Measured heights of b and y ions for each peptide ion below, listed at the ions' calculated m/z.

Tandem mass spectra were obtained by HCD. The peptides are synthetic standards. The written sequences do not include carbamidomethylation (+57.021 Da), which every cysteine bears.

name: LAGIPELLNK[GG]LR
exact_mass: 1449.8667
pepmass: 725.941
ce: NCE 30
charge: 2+
peakList:
  175.12: 2  # y(1)
  185.13: 7  # b(2)
  242.15: 33  # b(3)
  288.20: 1  # y(2)
  355.23: 8  # b(4)
  530.34: 1  # y(3)
  548.83: 49  # y(8)^2+
  581.33: 1  # b(6)
  605.37: 2  # y(9)^2+
  644.38: 5  # y(4)
  757.47: 6  # y(5)
  870.55: 7  # y(6)
  999.59: 4  # y(7)
  1096.65: 100  # y(8)
  1266.75: 2  # y(10)

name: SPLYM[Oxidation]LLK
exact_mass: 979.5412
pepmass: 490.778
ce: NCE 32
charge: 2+
peakList:
  147.11: 27  # y(1)
  185.09: 46  # b(2)
  260.20: 13  # y(2)
  298.18: 14  # b(3)
  373.28: 10  # y(3)
  398.74: 3  # y(6)^2+
  447.26: 100  # y(7)^2+
  461.24: 3  # b(4)
  520.32: 18  # y(4)
  608.27: 7  # b(5)
  683.38: 90  # y(5)
  721.36: 6  # b(6)
  796.46: 70  # y(6)
  893.52: 8  # y(7)

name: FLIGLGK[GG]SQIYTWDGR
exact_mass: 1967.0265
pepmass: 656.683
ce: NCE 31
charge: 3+
peakList:
  175.12: 5  # y(1)
  232.14: 39  # y(2)
  261.16: 85  # b(2)
  267.13: 1  # y(4)^2+
  317.65: 2  # y(5)^2+
  347.17: 19  # y(3)
  374.24: 6  # b(3)
  399.18: 4  # y(6)^2+
  431.27: 14  # b(4)
  529.80: 3  # b(9)^2+
  533.25: 37  # y(4)
  544.35: 4  # b(5)
  586.35: 1  # b(10)^2+
  634.29: 68  # y(5)
  684.34: 8  # y(10)^2+
  712.85: 21  # y(11)^2+
  769.39: 12  # y(12)^2+
  797.36: 100  # y(6)
  797.90: 38  # y(13)^2+
  843.51: 3  # b(7)
  854.44: 45  # y(14)^2+
  910.44: 32  # y(7)
  910.99: 3  # y(15)^2+
  1038.50: 14  # y(8)
  1058.60: 7  # b(9)
  1125.53: 32  # y(9)
  1171.68: 2  # b(10)
  1424.69: 2  # y(11)

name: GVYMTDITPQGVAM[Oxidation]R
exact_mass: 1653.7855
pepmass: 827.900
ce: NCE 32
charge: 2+
peakList:
  157.10: 8  # b(2)
  175.12: 11  # y(1)
  320.16: 73  # b(3)
  322.15: 5  # y(2)
  387.70: 6  # y(7)^2+
  393.19: 17  # y(3)
  438.22: 3  # y(8)^2+
  451.20: 6  # b(4)
  492.26: 2  # y(4)
  549.28: 10  # y(5)
  552.25: 5  # b(5)
  667.28: 5  # b(6)
  677.34: 4  # y(6)
  774.39: 100  # y(7)
  780.36: 4  # b(7)
  875.44: 59  # y(8)
  881.41: 3  # b(8)
  988.52: 21  # y(9)
  1103.55: 23  # y(10)
  1204.60: 29  # y(11)
  1335.64: 8  # y(12)
  1498.70: 1  # y(13)

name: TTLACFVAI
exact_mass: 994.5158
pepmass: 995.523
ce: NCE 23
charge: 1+
peakList:
  387.22: 7  # b(4)
  449.28: 3  # y(4)
  547.25: 17  # b(5)
  609.31: 17  # y(5)
  694.32: 49  # b(6)
  793.39: 100  # b(7)
  864.43: 62  # b(8)

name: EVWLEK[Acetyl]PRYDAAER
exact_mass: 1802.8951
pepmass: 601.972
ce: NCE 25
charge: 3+
peakList:
  229.12: 8  # b(2)
  415.20: 4  # b(3)
  446.24: 3  # y(4)
  489.24: 21  # y(8)^2+
  528.28: 2  # b(4)
  574.30: 28  # y(9)^2+
  638.82: 92  # y(10)^2+
  695.36: 69  # y(11)^2+
  788.40: 100  # y(12)^2+

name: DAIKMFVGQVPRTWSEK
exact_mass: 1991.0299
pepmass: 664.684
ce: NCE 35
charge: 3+
peakList:
  147.11: 100  # y(1)
  187.07: 66  # b(2)
  276.16: 20  # y(2)
  300.16: 28  # b(3)
  363.19: 24  # y(3)
  403.22: 2  # b(7)^2+
  428.25: 7  # b(4)
  452.24: 18  # y(7)^2+
  501.77: 6  # y(8)^2+
  545.29: 1  # b(10)^2+
  549.27: 5  # y(4)
  559.29: 32  # b(5)
  565.80: 3  # y(9)^2+
  594.31: 28  # y(10)^2+
  643.85: 29  # y(11)^2+
  650.31: 5  # y(5)
  706.36: 11  # b(6)
  717.38: 32  # y(12)^2+
  722.39: 2  # b(13)^2+
  782.90: 26  # y(13)^2+
  805.43: 7  # b(7)
  806.42: 8  # y(6)
  846.95: 15  # y(14)^2+
  862.45: 3  # b(8)
  903.47: 74  # y(7)
  990.51: 2  # b(9)
  1002.54: 19  # y(8)
  1130.60: 6  # y(9)
  1187.62: 35  # y(10)
  1286.69: 6  # y(11)

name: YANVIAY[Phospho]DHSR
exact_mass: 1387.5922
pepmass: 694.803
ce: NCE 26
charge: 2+
peakList:
  175.12: 16  # y(1)
  235.11: 7  # b(2)
  349.15: 49  # b(3)
  399.21: 6  # y(3)
  448.22: 33  # b(4)
  561.30: 6  # b(5)
  577.75: 28  # y(9)^2+
  613.27: 6  # y(10)^2+
  757.27: 25  # y(5)
  828.30: 98  # y(6)
  941.39: 100  # y(7)
  1040.46: 14  # y(8)
  1154.50: 15  # y(9)

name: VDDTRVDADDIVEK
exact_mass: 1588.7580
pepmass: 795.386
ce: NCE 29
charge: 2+
peakList:
  147.11: 26  # y(1)
  276.16: 35  # y(2)
  330.13: 4  # b(3)
  375.22: 19  # y(3)
  488.31: 14  # y(4)
  551.74: 18  # b(10)^2+
  587.28: 4  # b(5)
  603.33: 8  # y(5)
  630.83: 55  # y(11)^2+
  688.34: 20  # y(12)^2+
  722.33: 3  # b(13)^2+
  789.40: 3  # y(7)
  801.37: 16  # b(7)
  904.43: 3  # y(8)
  987.44: 15  # b(9)
  1102.46: 100  # b(10)
  1215.55: 46  # b(11)
  1314.62: 32  # b(12)
  1443.66: 23  # b(13)

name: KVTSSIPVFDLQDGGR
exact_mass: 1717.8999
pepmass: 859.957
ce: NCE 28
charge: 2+
peakList:
  228.17: 4  # b(2)
  289.16: 12  # y(3)
  329.22: 4  # b(3)
  416.25: 4  # b(4)
  503.28: 5  # b(5)
  552.28: 4  # y(10)^2+
  616.37: 40  # b(6)
  645.33: 9  # y(6)
  760.36: 4  # y(7)
  812.49: 2  # b(8)
  907.43: 5  # y(8)
  1074.58: 4  # b(10)
  1103.55: 100  # y(10)
  1216.63: 5  # y(11)
  1303.66: 4  # y(12)
  1390.70: 4  # y(13)
  1491.74: 4  # y(14)

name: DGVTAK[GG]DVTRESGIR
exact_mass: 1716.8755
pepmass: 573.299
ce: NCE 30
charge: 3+
peakList:
  173.06: 4  # b(2)
  175.12: 2  # y(1)
  272.12: 6  # b(3)
  373.17: 3  # b(4)
  409.73: 1  # y(7)^2+
  432.26: 1  # y(4)
  459.26: 6  # y(8)^2+
  516.78: 6  # y(9)^2+
  561.30: 2  # y(5)
  637.84: 17  # y(10)^2+
  673.36: 32  # y(11)^2+
  723.89: 100  # y(12)^2+
  773.42: 4  # y(13)^2+